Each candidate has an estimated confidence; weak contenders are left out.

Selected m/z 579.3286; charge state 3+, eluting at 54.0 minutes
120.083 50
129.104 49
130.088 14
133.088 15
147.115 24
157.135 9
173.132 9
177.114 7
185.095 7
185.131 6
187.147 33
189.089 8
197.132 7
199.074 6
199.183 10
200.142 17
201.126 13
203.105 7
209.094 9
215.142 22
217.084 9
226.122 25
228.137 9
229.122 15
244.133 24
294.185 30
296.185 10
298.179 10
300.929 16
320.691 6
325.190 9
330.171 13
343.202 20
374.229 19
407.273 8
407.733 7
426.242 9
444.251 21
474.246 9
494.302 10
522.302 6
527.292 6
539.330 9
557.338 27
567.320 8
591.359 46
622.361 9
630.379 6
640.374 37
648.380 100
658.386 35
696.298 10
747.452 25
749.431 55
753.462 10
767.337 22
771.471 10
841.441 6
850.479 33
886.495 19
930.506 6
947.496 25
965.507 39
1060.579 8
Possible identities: {"DKVTITLDTTGPSLFK": "weak", "DKVTLTLDTTGPSLFK": "weak"}
Measured neutral mass: 1734.964 Da
Marked peaks (top candidate):
120.083 50 immonium F
129.104 49 y1-H2O
130.088 14 y1-NH3
133.088 15 ?
147.115 24 y1
157.135 9 ?
173.132 9 int VT-CO
177.114 7 ?
185.095 7 int PS
185.131 6 ?
187.147 33 int TI-CO
189.089 8 int DT-CO
197.132 7 int TI-H2O
199.074 6 int DT-H2O
199.183 10 ?
200.142 17 ?
201.126 13 int VT
203.105 7 int TT
209.094 9 ?
215.142 22 int TI
217.084 9 int DT
226.122 25 b2-H2O
228.137 9 ?
229.122 15 int LD
244.133 24 b2
294.185 30 y2
296.185 10 y5++
298.179 10 int PSL
300.929 16 ?
320.691 6 b6-H2O++
325.190 9 b3-H2O
330.171 13 int TLD
343.202 20 b3
374.229 19 ?
407.273 8 y3
407.733 7 ?
426.242 9 b4-H2O
444.251 21 b4
474.246 9 ?
494.302 10 y4
522.302 6 ?
527.292 6 ?
539.330 9 b5-H2O
557.338 27 b5
567.320 8 ?
591.359 46 y5
622.361 9 ?
630.379 6 ?
640.374 37 b6-H2O
648.380 100 y6
658.386 35 b6
696.298 10 ?
747.452 25 ?
749.431 55 y7
753.462 10 b7-H2O
767.337 22 ?
771.471 10 b7
841.441 6 ?
850.479 33 y8
886.495 19 b8
930.506 6 ?
947.496 25 y9-H2O
965.507 39 y9
1060.579 8 y10-H2O

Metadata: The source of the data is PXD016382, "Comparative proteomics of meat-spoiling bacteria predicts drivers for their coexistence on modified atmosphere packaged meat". Recorded for this sample: material: bacterial cells; medium: meat simulation medium; time: exponential growth phase. enzyme=trypsin. Fragmentation by HCD; spectra measured on Q Exactive HF-X.